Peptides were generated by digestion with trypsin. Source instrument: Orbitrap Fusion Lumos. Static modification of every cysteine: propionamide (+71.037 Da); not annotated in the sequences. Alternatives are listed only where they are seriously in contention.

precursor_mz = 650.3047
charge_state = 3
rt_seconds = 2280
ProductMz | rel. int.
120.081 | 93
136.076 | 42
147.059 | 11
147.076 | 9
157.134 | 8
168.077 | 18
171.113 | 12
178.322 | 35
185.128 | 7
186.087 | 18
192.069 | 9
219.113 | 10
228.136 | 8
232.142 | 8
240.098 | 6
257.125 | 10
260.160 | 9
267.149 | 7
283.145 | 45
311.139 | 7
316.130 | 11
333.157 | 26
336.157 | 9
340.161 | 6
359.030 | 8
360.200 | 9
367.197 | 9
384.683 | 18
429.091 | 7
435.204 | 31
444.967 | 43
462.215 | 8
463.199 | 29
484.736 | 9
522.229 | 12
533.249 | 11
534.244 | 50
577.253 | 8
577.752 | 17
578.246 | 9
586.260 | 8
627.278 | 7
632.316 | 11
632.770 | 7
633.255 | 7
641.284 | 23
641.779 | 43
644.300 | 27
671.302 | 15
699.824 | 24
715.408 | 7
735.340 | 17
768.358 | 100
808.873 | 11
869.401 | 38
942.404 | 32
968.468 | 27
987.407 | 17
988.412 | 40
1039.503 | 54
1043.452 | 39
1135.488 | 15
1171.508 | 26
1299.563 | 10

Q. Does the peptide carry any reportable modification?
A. No reportable modification.

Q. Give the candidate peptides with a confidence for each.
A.
- QGFFAVQQTCPHCQGR, 99%

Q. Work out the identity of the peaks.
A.
imm(F)	120.081
b2-H2O	168.077
internal AV	171.113
b2	186.087
internal FA	219.113
internal VQ	228.136
y2	232.142
internal QQ	257.125
b3-NH3	316.130
b3	333.157
y5++	336.157
y3	360.200
y6++	384.683
b4-H2O	462.215
b4-NH3	463.199
y8++	522.229
b5-H2O	533.249
y4	534.244
y9-H2O++	577.253
y9-NH3++	577.752
y9++	586.260
b6-H2O	632.316
y10-H2O++	641.284
y10-NH3++	641.779
prec-H2O+++	644.300
y5	671.302
y11++	699.824
y12++	735.340
y6	768.358
y13++	808.873
y7	942.404
y8	1043.452
y9	1171.508
y10	1299.563

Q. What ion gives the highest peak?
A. m/z 768.358, ion y6, the last 6 residues (PHCQGR), charge 1+.